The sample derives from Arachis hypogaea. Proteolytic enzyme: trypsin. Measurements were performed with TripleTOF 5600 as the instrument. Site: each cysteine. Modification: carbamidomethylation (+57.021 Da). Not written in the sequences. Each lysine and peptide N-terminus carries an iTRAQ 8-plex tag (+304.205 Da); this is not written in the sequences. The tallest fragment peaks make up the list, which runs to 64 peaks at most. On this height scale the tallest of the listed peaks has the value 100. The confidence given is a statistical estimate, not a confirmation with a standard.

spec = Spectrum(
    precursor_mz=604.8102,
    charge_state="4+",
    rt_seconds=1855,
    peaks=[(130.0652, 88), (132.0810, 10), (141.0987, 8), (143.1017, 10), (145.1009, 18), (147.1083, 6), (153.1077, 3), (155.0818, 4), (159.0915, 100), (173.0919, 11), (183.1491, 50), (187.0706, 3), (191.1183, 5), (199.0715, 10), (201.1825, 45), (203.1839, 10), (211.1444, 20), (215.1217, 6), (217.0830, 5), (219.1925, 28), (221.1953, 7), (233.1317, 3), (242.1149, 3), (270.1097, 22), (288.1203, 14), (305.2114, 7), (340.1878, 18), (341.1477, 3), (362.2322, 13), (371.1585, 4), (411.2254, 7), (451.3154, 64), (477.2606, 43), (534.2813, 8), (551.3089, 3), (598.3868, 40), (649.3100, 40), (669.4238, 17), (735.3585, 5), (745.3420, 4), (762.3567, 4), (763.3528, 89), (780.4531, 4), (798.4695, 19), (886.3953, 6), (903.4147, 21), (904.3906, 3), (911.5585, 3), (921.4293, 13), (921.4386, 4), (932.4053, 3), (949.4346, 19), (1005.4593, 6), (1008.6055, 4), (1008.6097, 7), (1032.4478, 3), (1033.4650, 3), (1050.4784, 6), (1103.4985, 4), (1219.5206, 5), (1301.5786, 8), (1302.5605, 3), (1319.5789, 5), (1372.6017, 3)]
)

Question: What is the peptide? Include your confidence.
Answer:
1. GDGDNWTADTAPIEAFK | 0.99

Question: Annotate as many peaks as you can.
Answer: y1 (451.32), y2 (598.39), y3 (669.42), y4 (798.47), y5 (911.56), y6 (1008.61), b1 (362.23), b2 (477.26), b3 (534.28), b4 (649.31), b5 (763.35), b6 (949.43), b7 (1050.48), y4-H2O (780.45), b5-H2O (745.34), b6-NH3 (932.41), b7-NH3 (1033.47), b8-H2O (1103.50), b9-NH3 (1219.52), b10-H2O (1319.58), a5 (735.36), a6 (921.44), internal-TA-H2O (155.08), internal-TA (173.09), internal-PI-CO (183.15), internal-AD (187.07), internal-DT-H2O (199.07), internal-PI (211.14), internal-DT (217.08), internal-TAD-H2O (270.11), internal-TAD (288.12), internal-PIE (340.19), internal-APIE (411.23), imm(W) (159.09), tag ion (305.21)

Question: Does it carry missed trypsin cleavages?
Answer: Missed cleavages: none.

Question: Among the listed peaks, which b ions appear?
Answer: b1, b2, b3, b4, b5, b6 and b7.

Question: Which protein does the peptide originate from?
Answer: Lipoxygenase (Ahy_B09g095845, A0A444XH89), residues 796 to 812 (other genes whose proteins hold it: 2).